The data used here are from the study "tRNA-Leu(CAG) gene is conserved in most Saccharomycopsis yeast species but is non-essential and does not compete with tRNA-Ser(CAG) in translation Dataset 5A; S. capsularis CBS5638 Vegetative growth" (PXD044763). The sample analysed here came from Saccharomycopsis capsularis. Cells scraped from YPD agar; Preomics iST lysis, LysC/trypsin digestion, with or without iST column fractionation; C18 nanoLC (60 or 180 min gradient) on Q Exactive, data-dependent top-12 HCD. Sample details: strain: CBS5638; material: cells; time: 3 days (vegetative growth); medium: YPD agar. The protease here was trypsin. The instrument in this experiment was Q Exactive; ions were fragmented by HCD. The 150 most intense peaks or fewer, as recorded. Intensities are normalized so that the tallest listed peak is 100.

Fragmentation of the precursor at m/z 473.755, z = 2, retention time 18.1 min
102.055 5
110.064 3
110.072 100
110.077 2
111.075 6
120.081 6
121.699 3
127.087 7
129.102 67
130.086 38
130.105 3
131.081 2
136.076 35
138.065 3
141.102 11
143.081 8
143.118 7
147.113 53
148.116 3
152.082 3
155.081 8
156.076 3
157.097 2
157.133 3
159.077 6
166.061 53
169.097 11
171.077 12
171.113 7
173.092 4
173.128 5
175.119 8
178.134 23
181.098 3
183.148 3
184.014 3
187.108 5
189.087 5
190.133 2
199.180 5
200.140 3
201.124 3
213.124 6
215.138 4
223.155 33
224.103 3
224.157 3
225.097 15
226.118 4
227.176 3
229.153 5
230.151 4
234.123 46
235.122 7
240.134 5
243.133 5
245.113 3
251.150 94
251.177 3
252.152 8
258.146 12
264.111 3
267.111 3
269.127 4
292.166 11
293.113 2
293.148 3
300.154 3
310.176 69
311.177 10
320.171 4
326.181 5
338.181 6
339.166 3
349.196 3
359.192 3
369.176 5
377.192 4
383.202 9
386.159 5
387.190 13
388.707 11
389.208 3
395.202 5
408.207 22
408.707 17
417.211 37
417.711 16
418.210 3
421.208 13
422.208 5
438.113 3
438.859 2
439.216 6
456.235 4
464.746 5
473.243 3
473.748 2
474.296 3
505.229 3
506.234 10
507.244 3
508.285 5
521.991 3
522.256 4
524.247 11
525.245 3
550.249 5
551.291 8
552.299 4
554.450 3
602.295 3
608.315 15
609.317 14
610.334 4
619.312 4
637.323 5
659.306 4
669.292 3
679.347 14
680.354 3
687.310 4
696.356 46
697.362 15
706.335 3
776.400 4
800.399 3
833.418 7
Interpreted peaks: 147.11 = y1 +K | 310.18 = y2 +Y | 439.22 = y3 +E | 696.36 = y6 +SGI | 833.42 = y7 +H | 417.21 = y7++ | 251.15 = b2 +LH | 338.18 = b3 +S | 395.20 = b4 +G | 508.29 = b5 +I | 637.32 = b6 +E | 800.40 = b7 +Y | 129.10 = y1-H2O | 130.09 = y1-NH3 | 292.17 = y2-H2O | 293.15 = y2-NH3 | 421.21 = y3-H2O | 408.21 = y7-H2O++ | 320.17 = b3-H2O | 377.19 = b4-H2O | 619.31 = b6-H2O | 223.16 = a2 | 464.75 = p-H2O++ | 143.12 = internal GI-CO | 171.11 = internal GI | 215.14 = internal IE-CO | 225.10 = internal HS | 240.13 = internal SGI-H2O | 243.13 = internal IE | 258.15 = internal SGI | 293.11 = internal EY | 300.15 = internal GIE | 387.19 = internal SGIE | 102.06 = immonium E | 110.07 = immonium H | 136.08 = immonium Y | 111.08 = immonium H isotope | 130.11 = y1-H2O isotope | 148.12 = y1 isotope | 224.16 = a2 isotope | 252.15 = b2 isotope | 311.18 = y2 isotope | 408.71 = y7-H2O++ isotope | 417.71 = y7++ isotope | 418.21 = y7++ 2nd isotope | 422.21 = y3-H2O isotope | 697.36 = y6 isotope
Ranked matches:
1) LHSGIEYK	0.99
Calculated monoisotopic mass: 945.4920 Da
Bonds covered: 7 of 7
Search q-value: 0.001
Precursor neutral mass: 945.495 Da
Residues the ladder does not order: none